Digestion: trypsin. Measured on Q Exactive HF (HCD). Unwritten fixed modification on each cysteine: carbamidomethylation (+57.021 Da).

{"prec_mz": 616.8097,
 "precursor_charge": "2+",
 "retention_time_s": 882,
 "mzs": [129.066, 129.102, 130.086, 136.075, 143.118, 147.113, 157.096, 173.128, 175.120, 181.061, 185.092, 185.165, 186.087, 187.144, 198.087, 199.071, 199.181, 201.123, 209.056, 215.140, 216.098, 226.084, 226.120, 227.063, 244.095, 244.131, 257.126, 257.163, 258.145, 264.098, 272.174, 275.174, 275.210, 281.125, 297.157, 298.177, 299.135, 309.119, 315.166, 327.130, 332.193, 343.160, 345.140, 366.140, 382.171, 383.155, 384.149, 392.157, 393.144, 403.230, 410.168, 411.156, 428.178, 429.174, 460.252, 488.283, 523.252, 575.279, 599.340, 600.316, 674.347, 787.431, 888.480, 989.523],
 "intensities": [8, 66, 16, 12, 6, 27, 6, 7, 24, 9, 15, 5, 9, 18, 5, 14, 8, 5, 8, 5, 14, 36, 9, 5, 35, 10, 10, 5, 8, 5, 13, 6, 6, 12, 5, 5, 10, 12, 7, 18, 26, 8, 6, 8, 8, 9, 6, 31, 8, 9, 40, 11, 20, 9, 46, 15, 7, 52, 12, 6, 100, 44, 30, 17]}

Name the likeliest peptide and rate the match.
1. ENTTIVN(+0.98)GAGQK (high)

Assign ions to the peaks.
129.066 is internal GA, 129.102 is y1-H2O, 130.086 is y1-NH3, 147.113 is y1, 186.087 is internal GQ, 187.144 is internal TI-CO, 215.140 is internal TI, 216.098 is a2, 226.084 is b2-H2O, 227.063 is b2-NH3, 244.095 is b2, 257.126 is internal AGQ, 257.163 is y2-H2O, 258.145 is y2-NH3, 275.174 is y2, 315.166 is y3-NH3, 327.130 is b3-H2O, 332.193 is y3, 343.160 is internal VN(+0.98)GA, 345.140 is b3, 403.230 is y4, 428.178 is b4-H2O, 460.252 is y5, 575.279 is y6, 674.347 is y7, 787.431 is y8, 888.480 is y9, 989.523 is y10

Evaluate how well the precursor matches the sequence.
m/z (calc) = 616.8095; error = +0.3 ppm.